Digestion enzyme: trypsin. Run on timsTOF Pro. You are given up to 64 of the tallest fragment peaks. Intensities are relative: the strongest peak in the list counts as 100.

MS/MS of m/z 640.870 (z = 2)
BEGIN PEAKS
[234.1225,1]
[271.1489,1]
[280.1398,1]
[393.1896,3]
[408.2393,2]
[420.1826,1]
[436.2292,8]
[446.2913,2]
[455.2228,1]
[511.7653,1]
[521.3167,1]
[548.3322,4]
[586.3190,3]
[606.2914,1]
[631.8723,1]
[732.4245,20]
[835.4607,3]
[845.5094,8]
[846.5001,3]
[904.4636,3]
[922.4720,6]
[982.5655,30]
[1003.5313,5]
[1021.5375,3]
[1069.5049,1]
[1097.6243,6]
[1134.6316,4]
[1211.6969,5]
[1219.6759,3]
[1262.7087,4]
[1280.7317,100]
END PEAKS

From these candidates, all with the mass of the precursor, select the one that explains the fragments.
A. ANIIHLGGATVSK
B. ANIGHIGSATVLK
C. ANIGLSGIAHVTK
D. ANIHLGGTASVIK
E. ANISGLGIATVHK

The answer is D. A count of matched b and y ions gives 4 for A, 5 for B, 3 for C, 9 for D and 3 for E.

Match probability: 99%
Interpreted peaks: 1280.7317 precursor, 982.5655 y10, 732.4245 y8, 436.2292 b4, 845.5094 y9, 922.4720 b10, 1003.5313 b11-18, 1134.6316 b12, 548.3322 y11^2, 904.4636 b10-18, 1021.5375 b11, 446.2913 y4, 631.8723 precursor-18^2